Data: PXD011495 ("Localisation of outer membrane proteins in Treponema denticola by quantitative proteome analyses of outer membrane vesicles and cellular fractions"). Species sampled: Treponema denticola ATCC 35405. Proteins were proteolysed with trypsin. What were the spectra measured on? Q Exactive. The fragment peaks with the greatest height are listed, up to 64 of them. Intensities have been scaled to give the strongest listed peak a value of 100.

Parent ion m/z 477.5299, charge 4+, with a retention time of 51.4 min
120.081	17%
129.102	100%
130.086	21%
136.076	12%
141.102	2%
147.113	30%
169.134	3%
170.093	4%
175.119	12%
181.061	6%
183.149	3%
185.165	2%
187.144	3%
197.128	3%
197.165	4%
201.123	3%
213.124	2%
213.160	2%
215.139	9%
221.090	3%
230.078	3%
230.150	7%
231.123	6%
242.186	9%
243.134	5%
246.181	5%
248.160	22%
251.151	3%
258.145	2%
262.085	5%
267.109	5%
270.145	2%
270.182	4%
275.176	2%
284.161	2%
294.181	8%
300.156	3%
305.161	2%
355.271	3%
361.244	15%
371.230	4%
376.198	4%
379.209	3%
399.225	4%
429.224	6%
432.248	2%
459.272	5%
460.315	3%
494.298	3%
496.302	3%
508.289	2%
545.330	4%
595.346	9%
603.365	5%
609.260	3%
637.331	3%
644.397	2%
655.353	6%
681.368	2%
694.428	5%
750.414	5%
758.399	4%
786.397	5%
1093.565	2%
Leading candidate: IKIEIKHEINDNVLTK
Reliability: 0.90
Elemental formula: C85H147N23O26 | Mass error: +0.9 ppm | Explained intensity: 50% | Cleavages seen: 7 of 15 | Species: Treponema denticola | Neutral mass: 1906.090 Da
Fragment assignments:
120.081	17% [n/a]
129.102	100% [y(1)-H2O]
130.086	21% [y(1)-NH3]
136.076	12% [n/a]
141.102	2% [n/a]
147.113	30% [y(1)]
169.134	3% [b(3)-H2O^2]
170.093	4% [n/a]
175.119	12% [n/a]
181.061	6% [n/a]
183.149	3% [n/a]
185.165	2% [n/a]
187.144	3% [n/a]
197.128	3% [n/a]
197.165	4% [n/a]
201.123	3% [n/a]
213.124	2% [n/a]
213.160	2% [n/a]
215.139	9% [n/a]
221.090	3% [n/a]
230.078	3% [n/a]
230.150	7% [y(2)-H2O]
231.123	6% [n/a]
242.186	9% [b(2)]
243.134	5% [n/a]
246.181	5% [n/a]
248.160	22% [y(2)]
251.151	3% [n/a]
258.145	2% [n/a]
262.085	5% [n/a]
267.109	5% [n/a]
270.145	2% [n/a]
270.182	4% [n/a]
275.176	2% [n/a]
284.161	2% [n/a]
294.181	8% [n/a]
300.156	3% [n/a]
305.161	2% [n/a]
355.271	3% [b(3)]
361.244	15% [y(3)]
371.230	4% [int KIE]
376.198	4% [n/a]
379.209	3% [n/a]
399.225	4% [n/a]
429.224	6% [n/a]
432.248	2% [n/a]
459.272	5% [n/a]
460.315	3% [y(4)]
494.298	3% [n/a]
496.302	3% [b(8)^2]
508.289	2% [int EIKH]
545.330	4% [n/a]
595.346	9% [n/a]
603.365	5% [n/a]
609.260	3% [n/a]
637.331	3% [n/a]
644.397	2% [n/a]
655.353	6% [n/a]
681.368	2% [n/a]
694.428	5% [n/a]
750.414	5% [n/a]
758.399	4% [n/a]
786.397	5% [y(7)-NH3]
1093.565	2% [n/a]